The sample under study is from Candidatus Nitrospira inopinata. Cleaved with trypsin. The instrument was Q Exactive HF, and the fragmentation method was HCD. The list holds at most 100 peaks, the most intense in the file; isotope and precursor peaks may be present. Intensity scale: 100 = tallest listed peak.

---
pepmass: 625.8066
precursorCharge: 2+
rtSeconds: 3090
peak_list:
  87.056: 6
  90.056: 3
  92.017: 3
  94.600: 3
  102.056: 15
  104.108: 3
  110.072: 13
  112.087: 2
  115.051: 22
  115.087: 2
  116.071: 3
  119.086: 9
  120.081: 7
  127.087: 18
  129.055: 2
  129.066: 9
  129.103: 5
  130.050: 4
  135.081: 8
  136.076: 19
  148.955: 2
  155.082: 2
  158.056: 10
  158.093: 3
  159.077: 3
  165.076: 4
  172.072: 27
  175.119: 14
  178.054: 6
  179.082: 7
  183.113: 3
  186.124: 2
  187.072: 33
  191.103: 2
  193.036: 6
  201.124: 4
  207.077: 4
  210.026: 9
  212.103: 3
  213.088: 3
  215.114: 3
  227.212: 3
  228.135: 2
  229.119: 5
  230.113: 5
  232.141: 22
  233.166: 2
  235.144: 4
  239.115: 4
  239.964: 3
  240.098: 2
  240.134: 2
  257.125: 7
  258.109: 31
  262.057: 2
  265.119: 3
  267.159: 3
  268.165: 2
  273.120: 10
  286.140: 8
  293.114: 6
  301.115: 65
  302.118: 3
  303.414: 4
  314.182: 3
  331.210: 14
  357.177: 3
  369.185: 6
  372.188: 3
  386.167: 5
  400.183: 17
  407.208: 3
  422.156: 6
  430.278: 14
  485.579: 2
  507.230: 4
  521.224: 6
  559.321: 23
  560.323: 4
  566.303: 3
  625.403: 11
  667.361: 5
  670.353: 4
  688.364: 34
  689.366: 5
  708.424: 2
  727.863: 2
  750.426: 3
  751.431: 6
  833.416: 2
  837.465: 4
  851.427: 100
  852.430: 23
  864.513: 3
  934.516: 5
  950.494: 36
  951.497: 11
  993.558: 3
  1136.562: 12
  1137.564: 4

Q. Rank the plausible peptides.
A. (+43.01)-AGEVYEEVVGR
Posterior probability: 0.90

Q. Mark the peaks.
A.
- 87.056: a1+
- 102.056: E immonium
- 112.087: R-NH3 immonium
- 115.051: b1+
- 136.076: Y immonium
- 158.093: y1-NH3+
- 159.077: int. GE-CO
- 172.072: b2+
- 175.119: y1+
- 187.072: int. GE
- 201.124: int. EV-CO
- 215.114: y2-NH3+
- 229.119: int. EV
- 232.141: y2+
- 265.119: int. YE-CO
- 273.120: a3+
- 286.140: int. GEV
- 293.114: int. YE
- 301.115: b3+
- 302.118: b3+ M+1
- 314.182: y3-NH3+
- 331.210: y3+
- 372.188: a4+
- 400.183: b4+
- 422.156: int. YEE
- 430.278: y4+
- 521.224: int. EVYE
- 559.321: y5+
- 560.323: y5+ M+1
- 670.353: y6-H2O+
- 688.364: y6+
- 689.366: y6+ M+1
- 833.416: y7-H2O+
- 851.427: y7+
- 852.430: y7+ M+1
- 950.494: y8+
- 951.497: y8+ M+1
- 1136.562: y10+
- 1137.564: y10+ M+1